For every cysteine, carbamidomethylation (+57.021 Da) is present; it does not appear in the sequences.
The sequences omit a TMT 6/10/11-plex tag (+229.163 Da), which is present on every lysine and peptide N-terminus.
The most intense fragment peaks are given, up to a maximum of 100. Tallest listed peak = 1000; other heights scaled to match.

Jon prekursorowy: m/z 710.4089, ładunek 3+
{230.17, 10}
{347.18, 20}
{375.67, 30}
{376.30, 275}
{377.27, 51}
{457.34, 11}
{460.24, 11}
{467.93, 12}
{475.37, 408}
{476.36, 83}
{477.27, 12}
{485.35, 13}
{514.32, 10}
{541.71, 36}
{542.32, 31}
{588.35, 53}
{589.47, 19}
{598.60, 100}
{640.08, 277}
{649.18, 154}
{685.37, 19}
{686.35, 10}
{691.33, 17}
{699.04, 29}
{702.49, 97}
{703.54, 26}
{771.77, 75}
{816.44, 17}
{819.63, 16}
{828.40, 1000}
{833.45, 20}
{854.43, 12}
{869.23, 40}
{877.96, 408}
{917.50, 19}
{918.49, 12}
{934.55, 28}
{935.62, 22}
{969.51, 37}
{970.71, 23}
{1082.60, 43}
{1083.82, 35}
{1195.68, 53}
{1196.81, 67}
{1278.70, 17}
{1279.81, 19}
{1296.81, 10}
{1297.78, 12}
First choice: LGGYAYDLITMNLVK
Match confidence: 0.99
Theoretical neutral mass: 2128.2008 Da
From protein: ceramide glucosyltransferase (PAPYR_7177, A0ABQ8UHK1)
Protein positions: 228-242
Organism: Paratrimastix pyriformis
Observed mass: 2128.205 Da
Order not shown by the fragments: L1-D7
Interpreted peaks: 828.40 b13(2+) | 475.37 y2 | 877.96 b14(2+) | 640.08 b10-H2O(2+) | 376.30 y1 | 649.18 b10(2+) | 598.60 b9(2+) | 702.49 y4 | 476.36 y2 M+1 | 588.35 y3 | 1195.68 b9 | 377.27 y1 M+1 | 1082.60 b8 | 969.51 b7 | 541.71 b8(2+) | 934.55 y6 | 703.54 y4 M+1 | 970.71 b7 M+1 | 833.45 y5 | 589.47 y3 M+1 | 1296.81 b10

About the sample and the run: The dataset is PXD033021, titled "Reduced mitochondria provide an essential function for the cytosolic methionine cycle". The sample originates from Paratrimastix pyriformis. The sample: material: cells; tmt channels: differential centrifugation subcellular fractions (LOPIT). Peptides were generated by digestion with trypsin. Instrument = Orbitrap Fusion; fragmentation = CID. MS2 resolution: low (0.5 m/z tolerance).